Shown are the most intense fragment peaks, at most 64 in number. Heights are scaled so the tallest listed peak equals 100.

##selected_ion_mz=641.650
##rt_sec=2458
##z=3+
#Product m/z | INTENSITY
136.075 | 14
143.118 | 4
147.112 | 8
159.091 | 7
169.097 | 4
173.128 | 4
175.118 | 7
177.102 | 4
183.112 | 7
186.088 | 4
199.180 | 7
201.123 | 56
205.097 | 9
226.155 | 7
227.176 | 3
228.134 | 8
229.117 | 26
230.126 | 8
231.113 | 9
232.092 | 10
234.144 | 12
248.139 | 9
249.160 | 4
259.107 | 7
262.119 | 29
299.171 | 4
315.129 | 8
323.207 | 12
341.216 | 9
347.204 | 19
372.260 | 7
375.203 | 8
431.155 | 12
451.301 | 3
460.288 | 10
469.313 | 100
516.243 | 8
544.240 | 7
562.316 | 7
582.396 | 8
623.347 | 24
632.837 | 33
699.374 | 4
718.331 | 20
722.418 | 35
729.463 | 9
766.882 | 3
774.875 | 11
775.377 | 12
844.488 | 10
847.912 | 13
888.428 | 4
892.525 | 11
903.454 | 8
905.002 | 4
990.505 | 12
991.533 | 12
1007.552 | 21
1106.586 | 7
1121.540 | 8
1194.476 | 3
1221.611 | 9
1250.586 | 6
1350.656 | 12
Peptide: unknown

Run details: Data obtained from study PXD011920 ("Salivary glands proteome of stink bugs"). Conditions of this sample: material: salivary glands (mature females); extract: soluble protein, trypsin digest. Enzyme: trypsin. Data acquired on Q Exactive Plus.